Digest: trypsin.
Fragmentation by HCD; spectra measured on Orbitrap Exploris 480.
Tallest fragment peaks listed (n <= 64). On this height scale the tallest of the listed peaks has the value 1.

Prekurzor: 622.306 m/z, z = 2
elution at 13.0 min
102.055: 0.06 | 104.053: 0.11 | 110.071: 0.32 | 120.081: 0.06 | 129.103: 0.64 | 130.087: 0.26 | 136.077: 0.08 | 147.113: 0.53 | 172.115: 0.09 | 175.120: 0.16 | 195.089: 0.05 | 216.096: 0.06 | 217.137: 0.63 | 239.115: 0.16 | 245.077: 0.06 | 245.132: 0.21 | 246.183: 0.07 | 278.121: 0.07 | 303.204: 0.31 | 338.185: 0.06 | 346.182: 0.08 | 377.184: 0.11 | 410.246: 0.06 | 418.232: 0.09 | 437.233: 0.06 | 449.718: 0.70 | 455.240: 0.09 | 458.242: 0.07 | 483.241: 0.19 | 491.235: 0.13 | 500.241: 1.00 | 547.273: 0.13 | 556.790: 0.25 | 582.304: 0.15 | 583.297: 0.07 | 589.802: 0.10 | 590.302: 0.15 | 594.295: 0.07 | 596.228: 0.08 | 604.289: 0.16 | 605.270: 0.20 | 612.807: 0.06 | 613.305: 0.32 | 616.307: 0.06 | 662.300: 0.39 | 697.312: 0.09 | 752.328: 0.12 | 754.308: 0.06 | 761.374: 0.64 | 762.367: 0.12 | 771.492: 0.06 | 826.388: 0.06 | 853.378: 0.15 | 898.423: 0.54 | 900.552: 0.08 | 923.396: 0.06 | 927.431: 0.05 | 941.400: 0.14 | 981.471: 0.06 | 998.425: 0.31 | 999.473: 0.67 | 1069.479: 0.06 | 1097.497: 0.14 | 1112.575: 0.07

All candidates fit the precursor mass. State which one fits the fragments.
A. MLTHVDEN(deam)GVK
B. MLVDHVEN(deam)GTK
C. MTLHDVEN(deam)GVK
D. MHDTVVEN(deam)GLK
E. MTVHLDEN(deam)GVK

Choice A (MLTHVDEN(deam)GVK). Per candidate, the matched b and y ions number 21 for A, 7 for B, 16 for C, 4 for D and 13 for E.

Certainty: very high, 99%
Assigned peaks:
| m/z | ion |
|---|---|
| 147.113 | y1 +K |
| 246.183 | y2 +V |
| 303.204 | y3 +G |
| 418.232 | y4 +N(deam) |
| 547.273 | y5 +E |
| 662.300 | y6 +D |
| 761.374 | y7 +V |
| 898.423 | y8 +H |
| 449.718 | y8(2+) |
| 999.473 | y9 +T |
| 500.241 | y9(2+) |
| 1112.575 | y10 +L |
| 556.790 | y10(2+) |
| 245.132 | b2 +ML |
| 346.182 | b3 +T |
| 483.241 | b4 +H |
| 582.304 | b5 +V |
| 826.388 | b7 +DE |
| 941.400 | b8 +N(deam) |
| 998.425 | b9 +G |
| 1097.497 | b10 +V |
| 129.103 | y1-18 |
| 130.087 | y1-17 |
| 981.471 | y9-18 |
| 491.235 | y9-18(2+) |
| 923.396 | b8-18 |
| 217.137 | a2 |
| 613.305 | precursor-18(2+) |
| 239.115 | int TH |
| 245.077 | int DE |
| 338.185 | int THV |
| 102.055 | E immonium |
| 104.053 | M immonium |
| 110.071 | H immonium |